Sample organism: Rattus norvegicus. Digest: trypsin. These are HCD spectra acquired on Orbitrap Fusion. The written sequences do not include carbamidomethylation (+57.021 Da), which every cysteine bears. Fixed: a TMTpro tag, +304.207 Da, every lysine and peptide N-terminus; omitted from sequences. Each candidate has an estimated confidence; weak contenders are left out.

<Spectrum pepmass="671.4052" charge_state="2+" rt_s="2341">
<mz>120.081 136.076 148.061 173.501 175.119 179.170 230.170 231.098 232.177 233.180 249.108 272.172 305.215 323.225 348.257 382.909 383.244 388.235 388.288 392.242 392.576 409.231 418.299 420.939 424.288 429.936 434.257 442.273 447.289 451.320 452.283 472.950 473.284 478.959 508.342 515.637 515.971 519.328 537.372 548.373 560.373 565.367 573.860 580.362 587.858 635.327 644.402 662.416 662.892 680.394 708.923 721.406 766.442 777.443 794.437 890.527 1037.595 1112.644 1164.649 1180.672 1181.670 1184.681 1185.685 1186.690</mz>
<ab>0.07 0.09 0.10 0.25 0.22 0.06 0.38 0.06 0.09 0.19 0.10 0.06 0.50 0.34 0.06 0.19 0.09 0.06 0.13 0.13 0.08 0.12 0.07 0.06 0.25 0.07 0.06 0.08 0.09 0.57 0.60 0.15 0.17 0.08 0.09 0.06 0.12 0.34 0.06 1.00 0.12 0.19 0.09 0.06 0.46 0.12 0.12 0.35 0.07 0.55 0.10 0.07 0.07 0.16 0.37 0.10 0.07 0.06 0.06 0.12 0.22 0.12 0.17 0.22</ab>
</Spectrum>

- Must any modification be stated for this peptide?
  No, none to report.

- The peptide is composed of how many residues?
  A total of 7 residues.

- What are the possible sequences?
  1. FLPDGGK (0.98)

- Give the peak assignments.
  y1+ +K at 451.320; y2+ +G at 508.342; y4+ +DG at 680.394; y6+ +LP at 890.527; b1+ +F at 452.283; b2+ +L at 565.367; b3+ +P at 662.416; b4+ +D at 777.443; a1+ at 424.288; a2+ at 537.372; p-NH3++ at 662.892; F immonium at 120.081; cleaved tag at 305.215

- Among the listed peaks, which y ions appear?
  y1, y2, y4 and y6.